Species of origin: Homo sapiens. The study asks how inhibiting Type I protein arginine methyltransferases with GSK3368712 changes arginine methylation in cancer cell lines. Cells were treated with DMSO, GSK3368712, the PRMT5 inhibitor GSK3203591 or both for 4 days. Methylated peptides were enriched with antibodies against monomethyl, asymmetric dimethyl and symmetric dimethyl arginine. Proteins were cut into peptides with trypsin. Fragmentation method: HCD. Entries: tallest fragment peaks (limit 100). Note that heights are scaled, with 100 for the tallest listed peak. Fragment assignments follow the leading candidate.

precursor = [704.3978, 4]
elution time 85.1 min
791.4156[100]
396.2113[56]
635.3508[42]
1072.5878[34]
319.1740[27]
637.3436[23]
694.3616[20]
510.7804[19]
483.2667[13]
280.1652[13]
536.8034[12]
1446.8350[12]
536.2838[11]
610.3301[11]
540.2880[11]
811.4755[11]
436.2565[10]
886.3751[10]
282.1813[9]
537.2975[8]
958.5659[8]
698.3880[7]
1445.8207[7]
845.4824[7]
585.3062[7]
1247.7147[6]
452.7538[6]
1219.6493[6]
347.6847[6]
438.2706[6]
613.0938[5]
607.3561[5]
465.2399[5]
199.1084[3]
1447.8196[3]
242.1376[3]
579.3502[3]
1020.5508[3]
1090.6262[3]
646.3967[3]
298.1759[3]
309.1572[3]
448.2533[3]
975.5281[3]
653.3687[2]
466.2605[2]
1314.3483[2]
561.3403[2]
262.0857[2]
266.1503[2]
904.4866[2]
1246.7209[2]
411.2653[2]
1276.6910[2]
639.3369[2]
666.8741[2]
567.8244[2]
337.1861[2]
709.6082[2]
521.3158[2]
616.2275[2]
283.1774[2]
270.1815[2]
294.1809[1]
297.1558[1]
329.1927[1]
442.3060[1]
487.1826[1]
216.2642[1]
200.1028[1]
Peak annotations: 329.1927 (y_3 +PGR), 483.2667 (y_5 +PG), 242.1376 (y_5++), 540.2880 (y_6 +G), 637.3436 (y_7 +P), 319.1740 (y_7++), 694.3616 (y_8 +G), 347.6847 (y_8++), 791.4156 (y_9 +P), 396.2113 (y_9++), 452.7538 (y_10++ +L), 975.5281 (y_11 +A), 1072.5878 (y_12 +P), 536.8034 (y_12++), 200.1028 (b_3 +AGA), 297.1558 (b_4 +P), 536.2838 (b_7 +PAA), 635.3508 (b_8 +V), 845.4824 (b_10 +PI), 958.5659 (b_11 +I), 1219.6493 (b_13 +NM[Oxidation]), 1445.8207 (b_15 +IL), 607.3561 (a_8), 199.1084 (int(PT)), 262.0857 (int(NM[Oxidation])), 266.1503 (int(APP)), 280.1652 (int(PTV-H2O)), 282.1813 (int(PAL)), 298.1759 (int(PTV)), 309.1572 (int(PGPG)), 337.1861 (int(APPA)), 436.2565 (int(PPAAV)), 438.2706 (int(PIIN)), 579.3502 (int(PTVPAL)), 585.3062 (int(PIINM[Oxidation])), 698.3880 (int(PIINM[Oxidation]I)), 1446.8350 (b_15 M+1)
Proposed sequence: AGAPPAAVPIINM[Oxidation]ILPTVPALPGPGPGPGR (0.99)
Modified residues: oxidation on M13; Formula: C129H212N34O34S; Share of listed intensity explained: 79%; From protein: DNA-binding protein RFX5 (RFX5, P48382); Species: Homo sapiens; Order taken from the database: A1-A3, P5-A7, P9-I10, N12-M13, P16-V18, P26-G27, P28-R30